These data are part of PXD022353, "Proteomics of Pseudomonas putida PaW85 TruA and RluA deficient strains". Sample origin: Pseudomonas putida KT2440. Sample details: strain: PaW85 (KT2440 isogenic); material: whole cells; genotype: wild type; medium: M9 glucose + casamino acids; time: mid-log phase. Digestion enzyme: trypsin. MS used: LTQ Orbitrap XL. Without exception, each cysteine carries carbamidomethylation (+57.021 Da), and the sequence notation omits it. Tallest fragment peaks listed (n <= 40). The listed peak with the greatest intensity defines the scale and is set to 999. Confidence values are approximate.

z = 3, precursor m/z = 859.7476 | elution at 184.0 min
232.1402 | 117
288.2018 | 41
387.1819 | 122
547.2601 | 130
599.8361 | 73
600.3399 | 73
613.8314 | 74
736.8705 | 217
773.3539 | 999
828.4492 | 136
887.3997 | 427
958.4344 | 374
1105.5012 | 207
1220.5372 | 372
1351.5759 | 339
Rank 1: KVDEKDLPTTVMDFANPEWEGR
Confidence: 90%
Also possible: none found
Elemental formula: C113H173N29O38S | Matched intensity: 97% | Backbone bonds with an ion: 10 of 21 | From protein: Iron ABC transporter, periplasmic iron-binding protein (PP_4881, Q88DE5) | Protein positions: 141-162 | Species: Pseudomonas putida | Order taken from the database: K1-K5, D6-L7, P8-V11, P17-E18, W19-E20, G21-R22
Ion assignments:
- 232.1402: y2
- 387.1819: y6++
- 547.2601: y4
- 600.3399: b5
- 613.8314: b11++
- 736.8705: b13++
- 773.3539: y6
- 828.4492: b7
- 887.3997: y7
- 958.4344: y8
- 1105.5012: y9
- 1220.5372: y10
- 1351.5759: y11